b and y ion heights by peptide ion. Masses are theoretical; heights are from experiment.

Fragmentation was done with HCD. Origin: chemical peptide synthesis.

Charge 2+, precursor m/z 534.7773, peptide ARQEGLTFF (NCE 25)
166.086	53	y1
228.146	1	b2
313.155	59	y2
328.180	1	b6++
356.204	3	b3
378.704	11	b7++
414.202	6	y3
452.238	10	b8++
485.247	6	b4
542.268	4	b5
584.308	1	y5
655.352	39	b6
756.400	100	b7
841.409	1	y7
903.468	66	b8

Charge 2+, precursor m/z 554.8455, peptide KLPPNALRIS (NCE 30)
106.050	1	y1
219.134	2	y2
242.186	3	b2
339.239	1	b3
367.732	1	b7++
375.235	1	y3
385.730	6	y7++
434.256	100	y8++
445.782	1	b8++
488.319	1	y4
490.798	1	y9++
502.324	1	b9++
559.356	1	y5
673.399	1	y6
770.452	8	y7
867.505	18	y8
980.589	2	y9

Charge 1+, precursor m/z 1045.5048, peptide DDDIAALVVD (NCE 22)
233.113	1	y2
332.182	1	y3
346.088	1	b3
445.266	3	y4
459.172	3	b4
516.303	3	y5
530.209	7	b5
587.340	2	y6
601.246	37	b6
714.330	77	b7
813.399	100	b8
912.467	30	b9

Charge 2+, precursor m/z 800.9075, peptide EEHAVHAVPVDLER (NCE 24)
175.119	21	y1
396.151	23	b3
417.246	25	y3
467.188	47	b4
566.257	76	b5
603.336	12	y11++
671.865	74	y12++
703.316	28	b6
728.394	80	y6
774.353	25	b7
827.462	33	y7
873.421	71	b8
898.499	54	y8
1035.558	100	y9
1134.627	33	y10
1184.569	15	b11
1205.664	23	y11
1426.696	11	b13

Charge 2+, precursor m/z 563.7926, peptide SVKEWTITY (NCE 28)
182.081	54	y1
187.108	7	b2
283.129	100	y2
315.203	2	b3
366.190	2	b6++
396.213	2	y3
422.732	1	b7++
444.245	6	b4
473.256	13	b8++
497.261	1	y4
630.325	8	b5
683.340	1	y5
731.372	19	b6
812.383	1	y6
844.456	24	b7
940.477	10	y7
945.504	7	b8

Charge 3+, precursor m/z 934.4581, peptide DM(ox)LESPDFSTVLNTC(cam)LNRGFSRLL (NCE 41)
132.102	1	y1
245.186	2	y2
263.070	100	b2
376.154	19	b3
401.287	2	y3
488.319	2	y4
505.196	3	b4
538.322	1	y9++
618.338	2	y10++
635.388	2	y5
668.861	2	y11++
692.409	9	y6
725.883	3	y12++
782.425	5	y13++
831.959	3	y14++
882.483	4	y15++
925.999	7	y16++
962.553	1	y8
999.533	27	y17++
1057.047	4	y18++
1105.573	19	y19++
1149.089	11	y20++
1213.610	6	y21++
1270.152	4	y22++

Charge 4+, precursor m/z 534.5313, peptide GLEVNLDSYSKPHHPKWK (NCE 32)
147.113	31	y1
171.113	57	b2
300.155	22	b3
333.192	14	y2
465.259	6	y7++
465.582	7	y11+++
503.925	7	y12+++
541.619	12	y13+++
558.340	36	y4
572.822	16	y9++
579.634	17	y14+++
612.657	12	y15+++
654.354	20	y10++
655.671	11	y16+++
697.870	47	y11++
755.383	100	y12++
811.926	35	y13++
868.947	52	y14++
929.510	18	y7

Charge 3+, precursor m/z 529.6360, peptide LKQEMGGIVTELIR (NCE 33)
175.119	13	y1
201.147	1	y3++
242.186	4	b2
288.203	8	y2
316.192	6	y5++
344.178	3	b6++
365.727	2	y6++
370.245	2	b3
372.689	1	b7++
401.287	25	y3
429.231	1	b8++
478.765	1	b9++
499.287	3	b4
530.330	39	y4
630.328	2	b5
631.377	100	y5
687.349	1	b6
730.446	43	y6
737.408	1	y13++
744.371	23	b7
843.530	1	y7
857.455	25	b8
900.551	1	y8
956.523	3	b9
957.573	3	y9
1088.613	1	y10
1186.614	1	b11

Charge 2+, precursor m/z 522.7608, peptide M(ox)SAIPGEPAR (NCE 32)
175.119	2	y1
235.075	42	b2
306.112	28	b3
313.666	8	y6++
343.209	8	y3
370.208	1	y7++
419.196	4	b4
472.251	1	y4
529.273	3	y5
626.326	100	y6
702.313	1	b7
739.410	12	y7
810.447	8	y8
897.479	3	y9

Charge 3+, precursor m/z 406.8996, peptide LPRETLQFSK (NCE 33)
147.113	33	y1
234.145	46	y2
248.648	1	b4++
299.171	5	b5++
355.713	1	b6++
367.245	1	b3
381.213	27	y3
496.288	4	b4
504.777	5	y8++
509.272	10	y4
536.793	2	b9++
553.304	100	y9++
597.336	38	b5
622.356	2	y5
710.420	6	b6
723.404	1	y6
838.478	2	b7
852.446	2	y7